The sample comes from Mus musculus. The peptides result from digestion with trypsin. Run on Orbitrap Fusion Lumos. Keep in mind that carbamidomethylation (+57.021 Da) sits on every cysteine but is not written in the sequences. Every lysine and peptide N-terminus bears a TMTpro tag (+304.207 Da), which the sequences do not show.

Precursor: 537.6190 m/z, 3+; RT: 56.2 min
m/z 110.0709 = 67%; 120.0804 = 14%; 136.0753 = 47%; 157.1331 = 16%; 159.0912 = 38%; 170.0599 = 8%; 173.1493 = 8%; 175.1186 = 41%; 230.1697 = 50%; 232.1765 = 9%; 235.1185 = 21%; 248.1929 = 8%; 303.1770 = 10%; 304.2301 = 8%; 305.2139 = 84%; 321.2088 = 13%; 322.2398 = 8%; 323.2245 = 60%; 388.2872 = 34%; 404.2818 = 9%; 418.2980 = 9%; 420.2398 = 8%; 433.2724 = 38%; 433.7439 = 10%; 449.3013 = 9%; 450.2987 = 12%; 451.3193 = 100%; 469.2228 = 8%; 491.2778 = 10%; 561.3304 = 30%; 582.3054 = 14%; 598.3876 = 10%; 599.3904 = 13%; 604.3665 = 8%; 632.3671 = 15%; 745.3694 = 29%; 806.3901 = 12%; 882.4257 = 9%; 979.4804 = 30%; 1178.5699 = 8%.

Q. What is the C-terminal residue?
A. Arginine [R].

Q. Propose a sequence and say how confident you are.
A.
1. QQAPHYLYMR | very strong

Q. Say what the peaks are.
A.
175.1186: y1
469.2228: y3
582.3054: y4
745.3694: y5
882.4257: y6
979.4804: y7
1178.5699: y9
433.2724: b1
561.3304: b2
632.3671: b3
433.7439: b5++
604.3665: a3
235.1185: int. PH
110.0709: Imm-H
136.0753: Imm-Y
305.2139: cleaved tag